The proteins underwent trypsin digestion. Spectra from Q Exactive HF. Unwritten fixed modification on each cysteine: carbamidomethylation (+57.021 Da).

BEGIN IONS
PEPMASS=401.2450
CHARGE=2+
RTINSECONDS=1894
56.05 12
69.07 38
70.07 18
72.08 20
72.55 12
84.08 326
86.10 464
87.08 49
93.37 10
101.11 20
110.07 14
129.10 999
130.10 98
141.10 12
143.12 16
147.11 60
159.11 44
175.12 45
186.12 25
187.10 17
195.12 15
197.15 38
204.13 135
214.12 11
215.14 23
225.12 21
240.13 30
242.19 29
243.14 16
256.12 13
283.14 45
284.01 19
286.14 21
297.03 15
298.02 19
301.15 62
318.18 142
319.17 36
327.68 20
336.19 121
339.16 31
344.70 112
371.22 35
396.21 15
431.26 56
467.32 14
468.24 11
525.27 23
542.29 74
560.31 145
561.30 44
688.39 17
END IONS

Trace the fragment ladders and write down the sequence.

Precursor record: m/z 401.2450 | charge 2+ | neutral mass 800.475 Da.

The y series is read from the C-terminus and starts from water plus a proton (19.018):
y1 147.11: +128.09 = K
y2 204.13: +57.02 = G
y3 318.18: +114.05 = N
y4 431.26: +113.08 = L/I
y5 560.31: +129.05 = E
y6 688.39: +128.08 = K
Last y -> MH+ (whole peptide): 113.09 = L/I

The b ions, taken from the N-terminus, build up from a proton (1.007):
b2 242.19: +241.18 = a gap consistent with K + L/I
b3 371.22: +129.03 = E

The peptide comes out as IKELNGK, calculated mass 800.476 Da. The mass differences alone cannot distinguish L from I.

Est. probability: 0.99
Peak labels: y1-H2O 129.10, imm L/I 86.10, imm K-NH3 84.08, y5 560.31, y3 318.18, y2 204.13, y6-NH3++ 336.19, y6++ 344.70, y5-H2O 542.29, y3-NH3 301.15, y1 147.11, y4 431.26, b3 371.22, b2 242.19, y2-H2O 186.12, imm K 101.11, y6 688.39, y2-NH3 187.10